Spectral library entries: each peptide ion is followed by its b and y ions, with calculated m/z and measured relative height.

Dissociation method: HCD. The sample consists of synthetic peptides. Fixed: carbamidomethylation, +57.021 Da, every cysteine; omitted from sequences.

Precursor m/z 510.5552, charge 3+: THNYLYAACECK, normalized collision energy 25
-----
[147.113 40] y1
[239.114 90] b2
[298.612 140] y4^2
[307.143 180] y2
[315.156 70] b5^2
[334.131 190] y5^2
[353.157 90] b3
[369.649 150] y6^2
[396.687 110] b6^2
[432.206 70] b7^2
[436.186 130] y3
[451.181 120] y7^2
[467.725 10] b8^2
[516.220 589] b4
[596.217 679] y4
[629.304 959] b5
[667.254 999] y5
[738.291 999] y6
[792.367 440] b6
[863.405 230] b7
[901.354 430] y7
[934.442 50] b8
-----

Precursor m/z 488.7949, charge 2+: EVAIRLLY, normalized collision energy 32
-----
[182.081 290] y1
[229.118 80] b2
[295.165 40] y2
[300.155 20] b3
[564.350 250] y4
[569.341 30] b5
[677.434 240] y5
[682.425 50] b6
[748.472 999] y6
[795.509 50] b7
[847.540 40] y7
-----

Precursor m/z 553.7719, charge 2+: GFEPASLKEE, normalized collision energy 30
-----
[148.060 190] y1
[205.097 659] b2
[334.140 100] b3
[338.679 30] y6^2
[387.206 639] y7^2
[405.198 240] y3
[451.727 20] y8^2
[502.230 20] b5
[518.282 110] y4
[605.314 210] y5
[676.351 150] y6
[773.404 999] y7
[830.441 20] b8
[902.447 60] y8
[959.483 50] b9
-----

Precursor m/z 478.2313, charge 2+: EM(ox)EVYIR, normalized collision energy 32
-----
[175.119 300] y1
[277.085 70] b2
[288.203 220] y2
[406.128 20] b3
[413.710 20] y6^2
[451.266 959] y3
[550.335 440] y4
[679.377 999] y5
[826.413 20] y6
-----